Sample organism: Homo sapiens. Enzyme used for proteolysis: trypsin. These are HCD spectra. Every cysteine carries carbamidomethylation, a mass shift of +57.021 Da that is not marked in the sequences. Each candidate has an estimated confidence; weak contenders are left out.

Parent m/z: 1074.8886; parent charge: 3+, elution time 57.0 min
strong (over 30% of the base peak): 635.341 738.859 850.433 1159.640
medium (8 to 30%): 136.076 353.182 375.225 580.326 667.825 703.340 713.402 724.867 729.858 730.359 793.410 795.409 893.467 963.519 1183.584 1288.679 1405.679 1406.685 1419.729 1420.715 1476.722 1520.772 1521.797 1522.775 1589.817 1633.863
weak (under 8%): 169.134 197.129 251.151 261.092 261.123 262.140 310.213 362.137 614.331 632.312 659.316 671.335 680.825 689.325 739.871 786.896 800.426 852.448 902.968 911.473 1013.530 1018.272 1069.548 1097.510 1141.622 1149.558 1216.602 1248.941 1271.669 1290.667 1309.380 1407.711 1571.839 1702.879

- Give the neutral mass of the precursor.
  (m/z − 1.00728) × 3 = 3221.644 Da.

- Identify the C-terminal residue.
  K (lysine).

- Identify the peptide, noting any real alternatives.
  LHSIYVSEGYNAAAILTMEPVLGGTPYLDK [firm]

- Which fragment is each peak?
  136.076 [imm Y], 169.134 [int(PV-28)], 197.129 [int(PV)], 251.151 [b_2], 261.092 [int(ME)], 261.123 [int(PY)], 262.140 [y_2], 310.213 [int(PVL)], 362.137 [int(TME)], 375.225 [y_3], 580.326 [y_11^2], 614.331 [b_5], 632.312 [b_11^2], 635.341 [y_5], 659.316 [b_12-17^2], 667.825 [b_12^2], 703.340 [b_13^2], 713.402 [b_6], 729.858 [b_14-18^2], 730.359 [b_14-17^2], 738.859 [b_14^2], 786.896 [b_15-17^2], 793.410 [y_7], 795.409 [b_15^2], 800.426 [b_7], 850.433 [y_8], 893.467 [b_17-18^2], 911.473 [b_8-18], 963.519 [y_9], 1141.622 [y_11-18], 1149.558 [b_10], 1159.640 [y_11], 1271.669 [y_12-17], 1288.679 [y_12], 1405.679 [b_13], 1406.685 [b_13 13C], 1419.729 [y_13], 1476.722 [b_14], 1520.772 [y_14], 1589.817 [b_15], 1633.863 [y_15], 1702.879 [b_16]

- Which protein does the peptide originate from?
  N-acetylglutamate synthase, mitochondrial (NAGS, Q8N159), residues 415 to 444.

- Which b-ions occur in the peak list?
  b2, b5, b6, b7, b10, b11, b12, b13, b14, b15 and b16.

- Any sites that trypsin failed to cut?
  None were missed.

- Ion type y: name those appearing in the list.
  y2, y3, y5, y7, y8, y9, y11, y12, y13, y14 and y15.